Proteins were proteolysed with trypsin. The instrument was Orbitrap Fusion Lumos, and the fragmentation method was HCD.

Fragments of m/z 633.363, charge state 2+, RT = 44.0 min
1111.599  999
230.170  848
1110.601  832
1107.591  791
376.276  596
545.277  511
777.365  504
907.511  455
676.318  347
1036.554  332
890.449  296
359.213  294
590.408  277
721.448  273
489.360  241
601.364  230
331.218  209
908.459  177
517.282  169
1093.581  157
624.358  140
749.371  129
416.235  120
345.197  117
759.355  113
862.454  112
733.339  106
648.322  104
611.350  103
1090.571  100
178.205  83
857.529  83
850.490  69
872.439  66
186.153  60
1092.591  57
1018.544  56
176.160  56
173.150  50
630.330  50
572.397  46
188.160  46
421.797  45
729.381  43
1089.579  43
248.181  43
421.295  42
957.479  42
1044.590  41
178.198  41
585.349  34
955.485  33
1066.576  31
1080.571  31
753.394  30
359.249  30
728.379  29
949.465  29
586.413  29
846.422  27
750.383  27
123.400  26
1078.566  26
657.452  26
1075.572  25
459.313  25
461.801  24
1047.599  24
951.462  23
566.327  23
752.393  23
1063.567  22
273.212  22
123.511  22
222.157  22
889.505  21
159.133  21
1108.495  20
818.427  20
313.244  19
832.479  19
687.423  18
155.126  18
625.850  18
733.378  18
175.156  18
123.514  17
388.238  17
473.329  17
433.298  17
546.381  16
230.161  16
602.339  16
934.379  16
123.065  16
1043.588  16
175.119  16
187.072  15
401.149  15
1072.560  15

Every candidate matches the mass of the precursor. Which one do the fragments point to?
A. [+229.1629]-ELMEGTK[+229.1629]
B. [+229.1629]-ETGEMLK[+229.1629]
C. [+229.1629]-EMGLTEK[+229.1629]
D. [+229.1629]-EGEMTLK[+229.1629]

D

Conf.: near certain
Identified fragments:
m/z 187.07: internal-GE
m/z 230.17: tag ion
m/z 331.22: a1
m/z 359.21: b1
m/z 359.25: y1-NH3
m/z 376.28: y1
m/z 388.24: a2
m/z 416.24: b2
m/z 489.36: y2
m/z 517.28: a3
m/z 545.28: b3
m/z 572.40: y3-H2O
m/z 590.41: y3
m/z 624.36: prec-H2O^2
m/z 648.32: a4
m/z 676.32: b4
m/z 721.45: y4
m/z 749.37: a5
m/z 759.36: b5-H2O
m/z 777.37: b5
m/z 832.48: y5-H2O
m/z 850.49: y5
m/z 862.45: a6
m/z 872.44: b6-H2O
m/z 889.51: y6-H2O
m/z 890.45: b6
m/z 907.51: y6